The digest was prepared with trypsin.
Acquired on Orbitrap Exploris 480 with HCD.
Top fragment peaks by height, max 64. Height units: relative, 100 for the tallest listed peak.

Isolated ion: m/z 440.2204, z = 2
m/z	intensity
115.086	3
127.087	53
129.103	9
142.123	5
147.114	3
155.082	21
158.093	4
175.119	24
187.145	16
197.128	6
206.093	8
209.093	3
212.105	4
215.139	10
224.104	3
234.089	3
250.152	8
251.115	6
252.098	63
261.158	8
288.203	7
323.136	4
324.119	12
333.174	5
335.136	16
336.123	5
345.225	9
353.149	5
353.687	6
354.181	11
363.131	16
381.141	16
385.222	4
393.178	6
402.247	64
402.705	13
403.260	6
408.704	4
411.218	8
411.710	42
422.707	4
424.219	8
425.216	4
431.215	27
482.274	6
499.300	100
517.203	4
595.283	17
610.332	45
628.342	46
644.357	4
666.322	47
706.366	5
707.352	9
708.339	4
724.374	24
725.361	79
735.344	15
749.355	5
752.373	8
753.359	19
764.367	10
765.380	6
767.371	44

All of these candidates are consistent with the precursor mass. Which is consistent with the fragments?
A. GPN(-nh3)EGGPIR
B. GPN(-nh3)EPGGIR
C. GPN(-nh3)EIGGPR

Option B, GPN(-nh3)EPGGIR. Matches (b and y ions) = 10 for A, 12 for B and 9 for C.

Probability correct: 90%
Explained peaks:
- 499.300: y5
- 725.361: y7
- 402.247: y4
- 252.098: b3
- 127.087: a2
- 628.342: y6
- 610.332: y6-H2O
- 411.710: y8²⁺
- 431.215: prec-H2O²⁺
- 175.119: y1
- 155.082: b2
- 381.141: b4
- 363.131: b4-H2O
- 402.705: y8-H2O²⁺
- 324.119: internal PN(-nh3)E
- 354.181: y7-H2O²⁺
- 345.225: y3
- 707.352: y7-H2O
- 250.152: y5²⁺
- 288.203: y2
- 482.274: y5-NH3
- 353.149: a4
- 385.222: y4-NH3
- 158.093: y1-NH3
- 212.105: internal PGG
- 708.339: y7-NH3
- 517.203: b6-H2O
- 234.089: b3-H2O
- 224.104: a3